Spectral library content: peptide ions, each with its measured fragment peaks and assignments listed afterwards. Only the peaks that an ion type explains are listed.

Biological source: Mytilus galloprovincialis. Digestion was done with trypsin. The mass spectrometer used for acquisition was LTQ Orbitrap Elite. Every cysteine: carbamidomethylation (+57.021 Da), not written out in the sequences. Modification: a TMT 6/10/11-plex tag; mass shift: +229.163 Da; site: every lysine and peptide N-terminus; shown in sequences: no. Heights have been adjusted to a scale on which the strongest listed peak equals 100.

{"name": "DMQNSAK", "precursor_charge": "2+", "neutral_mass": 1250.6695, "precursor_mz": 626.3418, "Mz": [230.17,345.20,376.28,447.31,448.24,476.24,534.34,604.30,631.36,648.39,718.34,777.38,805.37,876.41,907.48], "intensity": [100.0,56.0,28.8,14.5,16.6,22.4,18.0,26.8,7.9,20.8,31.3,19.9,26.3,27.8,30.9], "ann": ["cleaved tag","b1","y1","y2","a2","b2","y3","b3","y4-17","y4","b4","a5","b5","b6","y6"]}
Posterior probability: 99%

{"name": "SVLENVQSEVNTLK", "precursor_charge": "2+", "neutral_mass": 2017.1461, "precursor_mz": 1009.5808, "Mz": [230.17,317.20,345.14,376.28,388.28,416.27,489.36,529.35,590.41,630.40,658.40,704.45,744.44,772.44,803.51,871.51,971.57,999.56,1019.59,1086.59,1147.64,1215.64,1246.71,1314.70,1360.75], "intensity": [90.2,37.0,9.5,38.3,29.0,66.2,27.1,47.8,22.0,17.0,95.9,21.1,9.7,100.0,24.4,48.0,12.6,23.2,36.3,23.4,16.3,31.7,14.2,11.2,19.6], "ann": ["cleaved tag","b1","internal QSE","y1","a2","b2","y2","b3","y3","a4","b4","y4","a5","b5","y5","b6","a7","b7","y7","b8","y8","b9","y9","b10","y10"]}
Posterior probability: 99%

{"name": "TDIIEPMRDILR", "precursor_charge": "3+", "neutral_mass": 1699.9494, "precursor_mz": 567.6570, "Mz": [102.05,112.09,158.09,175.12,230.17,288.20,331.22,401.29,446.24,500.23,516.31,531.33,559.33,655.39,672.41,773.46,786.43,801.45,883.48,900.51,1012.52,1029.54,1125.61], "intensity": [13.7,7.2,6.2,54.9,29.1,6.8,10.8,34.0,100.0,5.6,11.0,8.6,91.3,10.8,36.5,5.4,28.1,37.4,97.2,6.7,45.6,7.7,27.5], "ann": ["imm(E)","imm(R-17)","y1-17","y1","cleaved tag","y2","b1","y3","b2","internal PMRD","y4","a3","b3","y5-17","b4","a5","y6-17","b5","y7-17","y7","y8-17","b7","y9-17"]}
Posterior probability: 99%

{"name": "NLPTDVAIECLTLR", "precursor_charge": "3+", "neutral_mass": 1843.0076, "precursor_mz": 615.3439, "Mz": [175.12,187.14,215.14,230.17,243.13,271.18,290.08,296.12,314.13,344.21,403.16,429.30,457.29,485.31,502.33,662.36,770.42,773.39,791.41,869.49,904.49,940.52,975.52], "intensity": [10.7,3.9,4.0,11.3,3.8,3.6,4.8,4.6,5.6,14.9,4.3,7.8,50.0,3.8,4.7,20.6,100.0,6.7,43.3,14.3,32.5,26.2,19.7], "ann": ["y1","internal LT-28","internal LT","cleaved tag","internal IE","y2-17","internal EC","internal PTD-18","internal PTD","b1","internal IEC","a2","b2","y4-17","y4","y5","b5","y6-18","y6","b6","y7","b7","y8"]}
Posterior probability: 99%

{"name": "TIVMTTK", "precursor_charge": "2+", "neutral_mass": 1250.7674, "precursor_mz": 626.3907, "Mz": [230.17,303.22,331.22,376.28,416.31,444.30,477.32,543.37,578.37,674.41,709.41,775.45,808.48,921.56], "intensity": [100.0,9.2,32.9,33.1,9.6,21.4,9.4,28.9,23.0,19.6,27.2,10.8,15.1,8.1], "ann": ["cleaved tag","a1","b1","y1","a2","b2","y2","b3","y3","b4","y4","b5","y5","y6"]}
Posterior probability: 99%